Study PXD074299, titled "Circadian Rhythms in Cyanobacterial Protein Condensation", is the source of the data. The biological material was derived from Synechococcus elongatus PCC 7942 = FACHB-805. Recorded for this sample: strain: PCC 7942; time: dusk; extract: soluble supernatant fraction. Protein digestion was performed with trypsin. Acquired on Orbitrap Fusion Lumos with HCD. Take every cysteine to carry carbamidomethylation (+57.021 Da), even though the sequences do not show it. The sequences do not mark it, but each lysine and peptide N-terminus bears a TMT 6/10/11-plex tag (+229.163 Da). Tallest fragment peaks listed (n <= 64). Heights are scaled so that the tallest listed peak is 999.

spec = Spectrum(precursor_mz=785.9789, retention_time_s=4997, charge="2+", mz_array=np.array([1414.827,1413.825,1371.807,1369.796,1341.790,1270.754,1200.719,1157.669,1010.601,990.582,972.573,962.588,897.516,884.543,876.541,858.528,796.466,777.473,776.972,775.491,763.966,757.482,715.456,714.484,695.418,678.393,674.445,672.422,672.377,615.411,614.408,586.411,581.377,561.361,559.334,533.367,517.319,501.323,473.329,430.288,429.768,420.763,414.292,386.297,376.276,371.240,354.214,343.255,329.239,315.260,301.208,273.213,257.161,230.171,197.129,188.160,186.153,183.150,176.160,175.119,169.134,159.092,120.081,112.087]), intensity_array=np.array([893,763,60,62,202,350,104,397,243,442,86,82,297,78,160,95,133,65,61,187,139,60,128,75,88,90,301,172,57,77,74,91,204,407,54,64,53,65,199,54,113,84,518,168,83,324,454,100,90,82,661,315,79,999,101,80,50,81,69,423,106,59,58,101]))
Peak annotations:
- 230.17: whole tag
- 301.21: b1+
- 414.29: b2+
- 354.21: y3-NH3+
- 990.58: b7+
- 175.12: y1+
- 561.36: b3+
- 1157.67: y10+
- 1270.75: y11+
- 371.24: y3+
- 273.21: a1+
- 674.45: b4+
- 897.52: y8+
- 1010.60: y9+
- 581.38: y5+
- 775.49: b5+
- 386.30: a2+
- 876.54: b6+
- 796.47: y7+
- 169.13: internal-PV-CO
- 1200.72: b9+
- 197.13: internal-PV
- 112.09: immonium R-NH3
- 858.53: b6-H2O+
- 678.39: y6-NH3+
- 695.42: y6+
- 972.57: b7-H2O+
- 962.59: a7+
- 257.16: y2-NH3+
- 777.47: p-NH3++
- 533.37: a3+
- 776.97: p-H2O++
- 757.48: b5-H2O+
- 120.08: immonium F
Match: ALFLTTNPIPVR
P(correct): 99%
Next best: n/a
Modifications: only the fixed ones
Molecular formula: C71[13C]4H124N17[15N]O18
Monoisotopic mass: 1569.9446 Da
Precursor mass error: -0.8 ppm
Share of listed intensity explained: 66%
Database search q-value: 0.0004
Organism: Synechococcus elongatus
Observed mass: 1569.943 Da